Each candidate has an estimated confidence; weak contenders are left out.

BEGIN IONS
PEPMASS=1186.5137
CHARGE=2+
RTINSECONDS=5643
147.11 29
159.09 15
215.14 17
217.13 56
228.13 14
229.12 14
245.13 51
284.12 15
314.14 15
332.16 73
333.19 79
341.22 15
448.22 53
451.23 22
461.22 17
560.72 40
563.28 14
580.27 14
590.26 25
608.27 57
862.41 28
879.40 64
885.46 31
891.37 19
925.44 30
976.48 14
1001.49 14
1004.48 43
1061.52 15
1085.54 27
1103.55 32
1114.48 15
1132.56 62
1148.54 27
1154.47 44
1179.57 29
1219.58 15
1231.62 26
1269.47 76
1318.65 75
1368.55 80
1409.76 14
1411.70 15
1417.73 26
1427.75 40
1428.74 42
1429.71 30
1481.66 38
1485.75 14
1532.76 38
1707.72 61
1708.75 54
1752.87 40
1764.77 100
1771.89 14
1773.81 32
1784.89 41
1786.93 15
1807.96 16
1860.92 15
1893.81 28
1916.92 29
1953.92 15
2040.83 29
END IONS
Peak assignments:
147.11: y1
159.09: imm. W
215.14: int(TI)
217.13: a2
229.12: int(ID)
245.13: b2
284.12: int(EGP)
332.16: b3
333.19: y2
448.22: y3
461.22: b4-H2O
580.27: a5
590.26: b5-H2O
608.27: b5
879.40: y7
891.37: b8
976.48: a9
1004.48: b9
1085.54: b10-H2O
1103.55: b10
1154.47: y9
1269.47: y10
1368.55: y11
1481.66: y12
1707.72: y14
1764.77: y15
1893.81: y16
2040.83: y17
Top candidate: PFSFEGPEIVDC(+57.02)DGC(+57.02)TIDWK [secure]
Modified residues: carbamidomethylation on C12 and carbamidomethylation on C15 | Theoretical neutral mass: 2371.0137 Da | Explained intensity: 54% | Bonds covered: 13 of 19 | Observed mass: 2371.013 Da | Order not shown by the fragments: P1-F2, P7-E8, C12-D13, G14-I17

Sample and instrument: The origin of the sample is Homo sapiens. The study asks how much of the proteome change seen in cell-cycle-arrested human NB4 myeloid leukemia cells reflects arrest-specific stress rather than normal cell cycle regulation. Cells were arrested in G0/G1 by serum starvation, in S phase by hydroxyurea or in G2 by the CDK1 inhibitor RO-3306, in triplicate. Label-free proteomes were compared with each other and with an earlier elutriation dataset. The sample: strain: NB4; material: cells; medium: RPMI-1640; method: label-free nanoLC-MS/MS, Q Exactive, Top10 HCD. The method of fragmentation was HCD.